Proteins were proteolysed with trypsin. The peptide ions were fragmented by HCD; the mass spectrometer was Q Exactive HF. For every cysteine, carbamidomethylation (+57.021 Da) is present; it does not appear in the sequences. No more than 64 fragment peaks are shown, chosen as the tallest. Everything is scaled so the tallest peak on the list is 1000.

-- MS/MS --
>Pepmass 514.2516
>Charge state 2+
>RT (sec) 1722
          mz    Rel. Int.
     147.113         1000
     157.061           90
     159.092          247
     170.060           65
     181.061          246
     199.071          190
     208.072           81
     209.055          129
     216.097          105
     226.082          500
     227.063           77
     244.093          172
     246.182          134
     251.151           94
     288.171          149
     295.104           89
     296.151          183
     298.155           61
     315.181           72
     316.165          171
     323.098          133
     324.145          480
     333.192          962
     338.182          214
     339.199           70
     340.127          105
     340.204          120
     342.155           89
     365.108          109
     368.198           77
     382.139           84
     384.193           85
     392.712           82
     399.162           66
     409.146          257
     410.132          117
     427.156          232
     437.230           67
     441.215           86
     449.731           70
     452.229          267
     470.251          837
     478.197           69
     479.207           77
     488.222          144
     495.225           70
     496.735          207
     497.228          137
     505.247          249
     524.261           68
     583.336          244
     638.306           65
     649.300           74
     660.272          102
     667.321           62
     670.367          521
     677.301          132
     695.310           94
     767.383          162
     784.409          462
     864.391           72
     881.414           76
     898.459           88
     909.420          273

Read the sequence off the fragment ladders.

The neutral mass of the precursor (m/z 514.2516, 2+) is 1026.489 Da.

y ladder, read from the C-terminal end, beginning with water plus a proton (19.018):
y1 147.113: +128.095 = K
y2 333.192: +186.079 = W
y3 470.251: +137.059 = H
y4 583.336: +113.085 = L/I
y5 670.367: +87.031 = S
y6 784.409: +114.042 = N
y7 898.459: +114.050 = N
Mass difference, last y ion to MH+: 129.04 = E

b series, read from the N-terminus, starting from a proton (1.007):
b2 244.093: +243.086 = maybe D + Q, or E + N, or G + W; order not shown
b(n) 695.310: +451.217 = an open gap
Delta (MH+ - H2O - last b): 314.18 = maybe K + W; order not shown

The peptide comes out as ENNSIHWK, calculated mass 1026.488 Da. The masses do not tell L from I, so that choice is not read from the ladders.

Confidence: 0.99
Peak identities: 147.113 y1, 159.092 Imm-W, 216.097 a2, 226.082 b2-H2O, 227.063 b2-NH3, 244.093 b2, 251.151 internal IH, 296.151 internal HW-CO, 315.181 y2-H2O, 316.165 y2-NH3, 324.145 internal HW, 333.192 y2, 338.182 internal SIH, 340.127 b3-H2O, 384.193 y6-NH3²⁺, 392.712 y6²⁺, 427.156 b4-H2O, 437.230 internal IHW, 441.215 y7-NH3²⁺, 449.731 y7²⁺, 470.251 y3, 505.247 prec-H2O²⁺, 524.261 internal SIHW, 583.336 y4, 670.367 y5, 677.301 b6-H2O, 695.310 b6, 767.383 y6-NH3, 784.409 y6, 898.459 y7